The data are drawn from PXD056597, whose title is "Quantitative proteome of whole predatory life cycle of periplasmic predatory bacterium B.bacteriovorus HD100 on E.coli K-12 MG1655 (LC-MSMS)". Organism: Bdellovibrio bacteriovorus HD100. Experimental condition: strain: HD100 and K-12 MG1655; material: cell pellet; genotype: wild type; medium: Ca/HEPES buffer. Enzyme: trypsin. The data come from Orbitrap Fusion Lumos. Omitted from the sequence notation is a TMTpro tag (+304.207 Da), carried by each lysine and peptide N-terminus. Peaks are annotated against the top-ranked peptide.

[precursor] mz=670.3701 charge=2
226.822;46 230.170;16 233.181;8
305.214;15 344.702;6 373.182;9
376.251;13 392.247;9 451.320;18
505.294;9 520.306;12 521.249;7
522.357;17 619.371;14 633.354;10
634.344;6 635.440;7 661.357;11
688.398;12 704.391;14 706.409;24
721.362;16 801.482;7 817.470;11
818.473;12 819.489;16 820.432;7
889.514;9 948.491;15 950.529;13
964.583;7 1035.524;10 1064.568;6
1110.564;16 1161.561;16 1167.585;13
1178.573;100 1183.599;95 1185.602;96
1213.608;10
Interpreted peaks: 521.249 is y_4 | 634.344 is y_5 | 721.362 is y_6 | 820.432 is y_7 | 948.491 is y_8 | 392.247 is b_1 | 520.306 is b_2 | 619.371 is b_3 | 706.409 is b_4 | 819.489 is b_5 | 950.529 is b_6 | 1064.568 is b_7 | 373.182 is y_3-NH3 | 688.398 is b_4-H2O | 801.482 is b_5-H2O | 661.357 is precursor-H2O^2+ | 305.214 is cleaved tag
First choice: SQVSIMNTR (moderate, 65%); else SQVSLMNTR (very weak, 35%)
Measured neutral mass: 1338.726 Da